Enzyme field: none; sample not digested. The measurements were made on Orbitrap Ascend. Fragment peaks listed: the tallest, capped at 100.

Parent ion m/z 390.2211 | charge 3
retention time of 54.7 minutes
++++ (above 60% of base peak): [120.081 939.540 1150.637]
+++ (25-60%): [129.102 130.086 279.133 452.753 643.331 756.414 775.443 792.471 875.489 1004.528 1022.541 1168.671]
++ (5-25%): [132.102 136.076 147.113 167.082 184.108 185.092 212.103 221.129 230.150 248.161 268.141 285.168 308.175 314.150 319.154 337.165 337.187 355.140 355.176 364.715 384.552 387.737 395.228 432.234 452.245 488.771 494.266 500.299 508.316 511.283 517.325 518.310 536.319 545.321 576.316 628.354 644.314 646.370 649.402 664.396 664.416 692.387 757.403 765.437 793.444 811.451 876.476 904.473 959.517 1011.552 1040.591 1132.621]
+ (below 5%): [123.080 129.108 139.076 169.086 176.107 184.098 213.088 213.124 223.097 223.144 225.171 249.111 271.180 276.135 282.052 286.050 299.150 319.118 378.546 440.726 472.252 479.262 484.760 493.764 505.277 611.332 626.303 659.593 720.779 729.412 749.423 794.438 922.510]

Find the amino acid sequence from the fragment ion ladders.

Precursor m/z = 390.2211, charge = 3+, neutral mass = 1167.641 Da.

y series, C-terminal end first, starting from the mass of water plus a proton (19.018):
y1 147.113: +128.095 = K
y2 248.161: +101.048 = T
y3 395.228: +147.067 = F
y4 508.316: +113.088 = L/I
y5 664.416: +156.100 = R
y6 792.471: +128.055 = Q
y7 939.540: +147.069 = F
y8 1040.591: +101.051 = T
Delta (MH+ - last y): 128.06 = Q

Assigned peptide QTFQRIFTK, theoretical mass 1167.640 Da. The mass differences alone cannot distinguish L from I.

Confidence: 99%
Annotation: immonium F 120.08; y1-H2O 129.10; y1-NH3 130.09; y1 147.11; b2-H2O 212.10; b2-NH3 213.09; y2-H2O 230.15; y2 248.16; internal FQ 276.14; internal QR 285.17; y6-H2O 2+ 387.74; y3 395.23; internal FQR 432.23; b7-H2O 2+ 452.25; y4 508.32; internal RIFT 518.31; internal FQRI 545.32; b5-H2O 643.33; b5-NH3 644.31; y5 664.42; b6-H2O 756.41; b6-NH3 757.40; y6-NH3 775.44; y6 792.47; b7-NH3 904.47; y7-NH3 922.51; y7 939.54; b8-H2O 1004.53; b8 1022.54; y8 1040.59